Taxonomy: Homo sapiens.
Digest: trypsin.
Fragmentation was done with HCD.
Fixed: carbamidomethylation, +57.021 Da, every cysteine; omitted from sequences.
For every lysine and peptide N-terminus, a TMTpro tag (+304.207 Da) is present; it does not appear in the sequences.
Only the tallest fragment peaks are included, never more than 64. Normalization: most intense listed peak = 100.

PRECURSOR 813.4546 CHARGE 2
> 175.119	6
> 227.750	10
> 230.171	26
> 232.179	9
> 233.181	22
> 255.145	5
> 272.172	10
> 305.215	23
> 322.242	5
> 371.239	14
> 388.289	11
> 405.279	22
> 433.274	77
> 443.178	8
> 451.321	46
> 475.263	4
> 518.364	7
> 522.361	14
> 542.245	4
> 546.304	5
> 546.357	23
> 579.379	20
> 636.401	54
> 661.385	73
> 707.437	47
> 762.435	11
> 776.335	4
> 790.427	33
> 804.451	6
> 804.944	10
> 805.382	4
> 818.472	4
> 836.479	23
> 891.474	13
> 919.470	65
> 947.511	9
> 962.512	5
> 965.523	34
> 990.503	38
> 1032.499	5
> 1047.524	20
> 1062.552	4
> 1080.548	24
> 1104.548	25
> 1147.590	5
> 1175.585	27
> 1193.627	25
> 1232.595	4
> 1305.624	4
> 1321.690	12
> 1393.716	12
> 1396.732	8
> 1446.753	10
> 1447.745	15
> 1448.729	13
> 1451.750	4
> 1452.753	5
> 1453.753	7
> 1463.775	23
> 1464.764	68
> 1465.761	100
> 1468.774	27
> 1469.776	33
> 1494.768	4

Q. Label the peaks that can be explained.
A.
mz,ion
451.321,y1
522.361,y2
579.379,y3
636.401,y4
707.437,y5
836.479,y6
965.523,y7
1080.548,y8
1193.627,y9
433.274,b1
546.357,b2
661.385,b3
790.427,b4
919.470,b5
990.503,b6
1047.524,b7
1104.548,b8
1175.585,b9
818.472,y6-H2O
947.511,y7-H2O
405.279,a1
518.364,a2
762.435,a4
891.474,a5
962.512,a6
1147.590,a9
804.451,p-H2O++
804.944,p-NH3++
305.215,whole tag

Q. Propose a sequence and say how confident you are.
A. QLDEEAGGAK
Confidence: 99%
Next best: none found

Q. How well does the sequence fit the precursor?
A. m/z (calc) = 813.4531; error = +1.8 ppm.

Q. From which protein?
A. Disks large homolog 5 (DLG5, Q8TDM6), residues 43 to 52.

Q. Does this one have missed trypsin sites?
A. Missed cleavages: none.